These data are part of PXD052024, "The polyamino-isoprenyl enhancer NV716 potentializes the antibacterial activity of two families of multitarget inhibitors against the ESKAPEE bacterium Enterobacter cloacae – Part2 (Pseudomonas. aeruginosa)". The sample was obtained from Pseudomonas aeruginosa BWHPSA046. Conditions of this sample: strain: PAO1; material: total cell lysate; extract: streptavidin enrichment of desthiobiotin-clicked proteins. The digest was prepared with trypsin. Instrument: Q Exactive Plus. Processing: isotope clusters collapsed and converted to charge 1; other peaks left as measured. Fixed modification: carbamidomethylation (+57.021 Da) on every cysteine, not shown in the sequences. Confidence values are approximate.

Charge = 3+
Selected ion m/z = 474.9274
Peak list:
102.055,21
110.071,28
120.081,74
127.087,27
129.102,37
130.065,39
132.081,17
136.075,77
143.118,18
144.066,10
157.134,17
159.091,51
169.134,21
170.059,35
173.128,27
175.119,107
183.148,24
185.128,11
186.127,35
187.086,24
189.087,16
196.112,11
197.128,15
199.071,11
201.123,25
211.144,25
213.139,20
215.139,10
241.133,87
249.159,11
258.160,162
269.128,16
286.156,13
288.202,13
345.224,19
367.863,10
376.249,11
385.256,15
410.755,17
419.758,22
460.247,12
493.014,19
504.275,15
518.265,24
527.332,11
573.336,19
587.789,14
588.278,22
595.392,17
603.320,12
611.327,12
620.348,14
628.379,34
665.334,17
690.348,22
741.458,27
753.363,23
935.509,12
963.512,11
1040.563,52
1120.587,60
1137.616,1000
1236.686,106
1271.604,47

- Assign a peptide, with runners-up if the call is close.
  WVPCERPIPLR (0.99)

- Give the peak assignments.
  [(175.12, "y1"), (288.20, "y2"), (385.26, "y3"), (595.39, "y5"), (376.25, "y6^2"), (1040.56, "y8"), (1137.62, "y9"), (1236.69, "y10"), (286.16, "b2"), (1120.59, "y9-17"), (258.16, "a2"), (169.13, "internal VP-28"), (183.15, "internal PI-28"), (197.13, "internal VP"), (211.14, "internal PI"), (102.06, "imm. E"), (159.09, "imm. W")]

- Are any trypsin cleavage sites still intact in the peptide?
  It has none.

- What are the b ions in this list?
  b2.